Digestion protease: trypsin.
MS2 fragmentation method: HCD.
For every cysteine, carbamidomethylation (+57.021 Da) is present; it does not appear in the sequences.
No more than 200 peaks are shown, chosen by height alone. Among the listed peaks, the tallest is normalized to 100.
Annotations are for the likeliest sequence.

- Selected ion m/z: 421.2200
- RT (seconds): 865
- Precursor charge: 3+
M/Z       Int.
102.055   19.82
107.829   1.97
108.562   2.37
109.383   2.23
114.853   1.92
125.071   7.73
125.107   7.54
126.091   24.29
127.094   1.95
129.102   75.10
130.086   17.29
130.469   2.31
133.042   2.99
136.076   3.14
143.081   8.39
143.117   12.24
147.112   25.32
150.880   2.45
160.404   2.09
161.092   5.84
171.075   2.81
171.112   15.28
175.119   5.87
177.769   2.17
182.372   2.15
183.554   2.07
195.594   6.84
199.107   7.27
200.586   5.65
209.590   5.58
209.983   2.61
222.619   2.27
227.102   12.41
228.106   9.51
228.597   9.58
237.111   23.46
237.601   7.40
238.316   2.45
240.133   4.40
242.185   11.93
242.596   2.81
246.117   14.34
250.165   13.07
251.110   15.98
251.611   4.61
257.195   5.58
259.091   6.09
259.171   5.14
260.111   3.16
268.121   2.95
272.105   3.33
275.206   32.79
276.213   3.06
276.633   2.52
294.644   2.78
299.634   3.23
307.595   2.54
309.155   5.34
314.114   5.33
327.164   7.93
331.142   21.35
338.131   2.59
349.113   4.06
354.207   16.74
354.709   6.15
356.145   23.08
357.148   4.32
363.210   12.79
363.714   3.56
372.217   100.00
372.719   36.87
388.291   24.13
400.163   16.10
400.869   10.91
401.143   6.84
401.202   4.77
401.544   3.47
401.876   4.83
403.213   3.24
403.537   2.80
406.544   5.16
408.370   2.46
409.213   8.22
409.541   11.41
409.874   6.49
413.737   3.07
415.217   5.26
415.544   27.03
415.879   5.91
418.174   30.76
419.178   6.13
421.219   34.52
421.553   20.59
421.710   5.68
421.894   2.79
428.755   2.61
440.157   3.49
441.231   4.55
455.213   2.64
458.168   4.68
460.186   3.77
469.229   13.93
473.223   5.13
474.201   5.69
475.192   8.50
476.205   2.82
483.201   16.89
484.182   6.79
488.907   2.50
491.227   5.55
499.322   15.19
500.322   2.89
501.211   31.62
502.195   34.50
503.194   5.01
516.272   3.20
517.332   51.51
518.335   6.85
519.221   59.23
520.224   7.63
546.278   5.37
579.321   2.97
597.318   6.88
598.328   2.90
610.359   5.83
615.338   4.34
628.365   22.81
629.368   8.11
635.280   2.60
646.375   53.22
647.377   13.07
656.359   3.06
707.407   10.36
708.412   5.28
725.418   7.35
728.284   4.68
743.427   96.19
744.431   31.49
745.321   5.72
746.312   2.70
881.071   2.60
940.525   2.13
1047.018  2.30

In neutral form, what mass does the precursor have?
1260.638 Da. Working: subtract the proton mass 1.00728 from the m/z, then multiply by 3.

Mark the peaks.
y1 147.112; y2 275.206; y3 388.291; y4 517.332; y4++ 259.171; y5 646.375; y6 743.427; y6++ 372.217; b1 171.112; b2 331.142; b3 418.174; b3++ 209.590; b4 519.221; b4++ 260.111; b6 745.321; y1-H2O 129.102; y1-NH3 130.086; y2-H2O 257.195; y4-H2O 499.322; y4-H2O++ 250.165; y5-H2O 628.365; y6-H2O 725.418; y6-H2O++ 363.210; y7-H2O++ 413.737; b2-NH3 314.114; b3-H2O 400.163; b3-H2O++ 200.586; b4-H2O 501.211; b4-NH3 502.195; b4-H2O++ 251.110; b5-H2O++ 299.634; b6-NH3 728.284; a1 143.117; a4 491.227; prec-H2O+++ 415.217; prec-NH3+++ 415.544; prec+++ 421.219; int TP 199.107; int PE 227.102; int IK 242.185; int EE 259.091; int PEE-H2O 338.131; int PEE 356.145; int PEEI 469.229; int PEEIK 597.318; immonium E 102.055; immonium C(cam) 133.042; b4-H2O++ isotope 251.611; int PEE isotope 357.148; y6-H2O++ isotope 363.714; y6++ isotope 372.719; prec-NH3+++ isotope 415.879; b3 isotope 419.178; prec+++ isotope 421.553; y4-H2O isotope 500.322; b4-NH3 isotope 503.194; y4 isotope 518.335; b4 isotope 520.224; y5-H2O isotope 629.368; y5 isotope 647.377; y6 isotope 744.431

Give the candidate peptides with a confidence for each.
(+42.01)-KCSTPEEIKK - 99%

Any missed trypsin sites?
2 in total, after K1 and K9.